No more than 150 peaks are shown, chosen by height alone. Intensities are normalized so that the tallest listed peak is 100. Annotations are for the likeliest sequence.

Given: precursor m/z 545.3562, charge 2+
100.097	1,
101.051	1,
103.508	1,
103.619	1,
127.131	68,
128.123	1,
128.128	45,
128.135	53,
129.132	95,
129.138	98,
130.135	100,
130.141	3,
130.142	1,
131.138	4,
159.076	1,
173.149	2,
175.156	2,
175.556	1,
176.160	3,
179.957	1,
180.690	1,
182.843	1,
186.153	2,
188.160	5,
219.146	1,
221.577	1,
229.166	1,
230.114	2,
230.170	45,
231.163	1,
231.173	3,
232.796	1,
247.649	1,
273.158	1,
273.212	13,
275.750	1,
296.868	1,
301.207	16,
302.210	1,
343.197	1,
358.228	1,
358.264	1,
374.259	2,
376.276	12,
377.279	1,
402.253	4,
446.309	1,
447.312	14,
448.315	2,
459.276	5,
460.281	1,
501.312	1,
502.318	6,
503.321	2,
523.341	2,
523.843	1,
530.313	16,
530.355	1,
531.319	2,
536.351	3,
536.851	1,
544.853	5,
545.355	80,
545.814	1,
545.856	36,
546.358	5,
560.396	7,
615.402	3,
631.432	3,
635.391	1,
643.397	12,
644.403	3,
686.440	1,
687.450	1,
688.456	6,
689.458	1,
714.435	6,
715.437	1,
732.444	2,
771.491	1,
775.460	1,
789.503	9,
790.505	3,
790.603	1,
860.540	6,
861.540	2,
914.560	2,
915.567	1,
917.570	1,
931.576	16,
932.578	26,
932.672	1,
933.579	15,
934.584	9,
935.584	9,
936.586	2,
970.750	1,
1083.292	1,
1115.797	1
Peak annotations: 376.28 y1 +K(tmt), 447.31 y2 +A, 560.40 y3 +L, 631.43 y4 +A, 688.46 y5 +G, 789.50 y6 +T, 301.21 b1 +(tmt)-A, 402.25 b2 +T, 459.28 b3 +G, 530.31 b4 +A, 643.40 b5 +L, 714.44 b6 +A, 358.26 y1-H2O, 771.49 y6-H2O, 273.21 a1, 374.26 a2, 502.32 a4, 615.40 a5, 686.44 a6, 536.35 parent-H2O^2+, 545.36 parent^2+, 159.08 int. TG, 230.11 int. TGA, 343.20 int. TGAL, 230.17 intact tag, 127.13 reporter ion, 128.12 reporter ion, 128.13 reporter ion, 128.14 reporter ion, 129.13 reporter ion, 129.14 reporter ion, 130.14 reporter ion, 130.14 reporter ion, 130.14 reporter ion, 131.14 reporter ion, 231.17 intact tag isotope, 302.21 b1 isotope, 377.28 y1 isotope, 448.32 y2 isotope, 460.28 b3 isotope, 503.32 a4 isotope, 531.32 b4 isotope, 536.85 parent-H2O^2+ isotope, 545.86 parent^2+ isotope, 546.36 parent^2+ 2nd isotope, 644.40 b5 isotope, 689.46 y5 isotope, 715.44 b6 isotope, 790.51 y6 isotope
Top candidate: (tmt)-ATGALAK(tmt) [secure]
Mods: a TMT 6/10/11-plex tag on the N-terminus and a TMT 6/10/11-plex tag on K7
Chemical formula: C43[13C]8H90N10[15N]2O13
Calculated monoisotopic mass: 1088.6959 Da
Share of listed intensity explained: 85%
Backbone bonds with an ion: 6 of 6
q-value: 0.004
Observed mass: 1088.698 Da
Residues whose order the peaks leave open: none

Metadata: Taxon: Oryctolagus cuniculus. Experimental condition: strain: New Zealand White; material: left ventricular myocardium; tmt channels: daunorubicin-treated and saline control, 3 animals each. Cleaved with trypsin. MS instrument: Q Exactive | fragmentation: HCD.